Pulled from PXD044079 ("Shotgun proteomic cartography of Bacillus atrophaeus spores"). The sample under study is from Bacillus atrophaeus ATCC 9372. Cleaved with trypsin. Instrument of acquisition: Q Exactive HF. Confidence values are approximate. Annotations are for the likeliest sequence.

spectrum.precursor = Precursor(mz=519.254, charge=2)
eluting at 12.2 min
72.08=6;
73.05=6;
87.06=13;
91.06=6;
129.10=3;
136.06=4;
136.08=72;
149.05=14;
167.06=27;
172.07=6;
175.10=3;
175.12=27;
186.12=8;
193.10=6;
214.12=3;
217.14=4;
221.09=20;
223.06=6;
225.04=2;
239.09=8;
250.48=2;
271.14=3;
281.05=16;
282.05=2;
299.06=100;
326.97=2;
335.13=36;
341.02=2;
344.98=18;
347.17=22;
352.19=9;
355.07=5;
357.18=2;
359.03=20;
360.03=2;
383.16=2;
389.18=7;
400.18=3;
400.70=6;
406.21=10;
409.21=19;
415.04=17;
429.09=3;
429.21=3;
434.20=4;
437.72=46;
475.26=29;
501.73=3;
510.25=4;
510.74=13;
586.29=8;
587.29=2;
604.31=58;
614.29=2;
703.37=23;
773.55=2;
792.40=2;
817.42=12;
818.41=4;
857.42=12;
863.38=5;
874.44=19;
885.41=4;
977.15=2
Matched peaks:
175.12  y1
347.17  y3
475.26  y4
604.31  y5
703.37  y6
352.19  y6++
817.42  y7
409.21  y7++
874.44  y8
437.72  y8++
221.09  b2
335.13  b3
434.20  b4
863.38  b8
586.29  y5-H2O
400.70  y7-NH3++
857.42  y8-NH3
429.21  y8-NH3++
193.10  a2
406.21  a4
510.25  precursor-H2O++
510.74  precursor-NH3++
172.07  int GN
186.12  int KG
214.12  int NV
271.14  int GNV
400.18  int GNVE
72.08  immonium V
87.06  immonium N
136.08  immonium Y
Match: YGNVEKGDR [very high, 99%]
Modified residues: none | Calculated monoisotopic mass: 1036.4938 Da | Bonds covered: 7 of 8